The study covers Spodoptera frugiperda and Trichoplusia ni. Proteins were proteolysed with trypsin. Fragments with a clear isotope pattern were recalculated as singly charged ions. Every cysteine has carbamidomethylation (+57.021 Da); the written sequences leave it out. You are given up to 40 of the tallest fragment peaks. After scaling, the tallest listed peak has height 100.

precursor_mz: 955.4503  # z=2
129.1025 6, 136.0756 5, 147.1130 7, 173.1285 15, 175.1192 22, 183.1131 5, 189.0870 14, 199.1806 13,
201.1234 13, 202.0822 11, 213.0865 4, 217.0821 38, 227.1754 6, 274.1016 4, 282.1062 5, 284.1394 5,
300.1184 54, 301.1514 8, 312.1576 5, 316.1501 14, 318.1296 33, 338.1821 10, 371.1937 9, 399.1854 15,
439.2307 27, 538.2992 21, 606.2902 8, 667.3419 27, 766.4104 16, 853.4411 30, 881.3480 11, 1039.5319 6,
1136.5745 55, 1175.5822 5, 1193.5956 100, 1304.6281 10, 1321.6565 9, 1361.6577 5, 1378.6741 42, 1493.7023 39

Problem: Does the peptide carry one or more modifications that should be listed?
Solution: No modification to report.

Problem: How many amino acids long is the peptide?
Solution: It contains 17 residues.

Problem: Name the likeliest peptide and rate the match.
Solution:
1) SETVDGQGPWSVEVTYR [high, 99%]

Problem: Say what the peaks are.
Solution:
136.0756 → immonium Y
173.1285 → int TV-CO
175.1192 → y1+
183.1131 → int TV-H2O
189.0870 → a2+
201.1234 → int TV
217.0821 → b2+
284.1394 → int PW
300.1184 → b3-H2O+
316.1501 → int TVD
318.1296 → b3+
338.1821 → y2+
399.1854 → b4-H2O+
439.2307 → y3+
538.2992 → y4+
667.3419 → y5+
766.4104 → y6+
853.4411 → y7+
1136.5745 → y9+
1175.5822 → y10-H2O+
1193.5956 → y10+
1304.6281 → y11-NH3+
1321.6565 → y11+
1361.6577 → y12-NH3+
1378.6741 → y12+
1493.7023 → y13+

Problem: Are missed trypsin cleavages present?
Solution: Count: 0.

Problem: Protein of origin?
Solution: SFRICE_021841 (SFRICE_021841, A0A2H1W0Y8, Spodoptera frugiperda), residues 566 to 582; number of other genes with the same peptide: 1.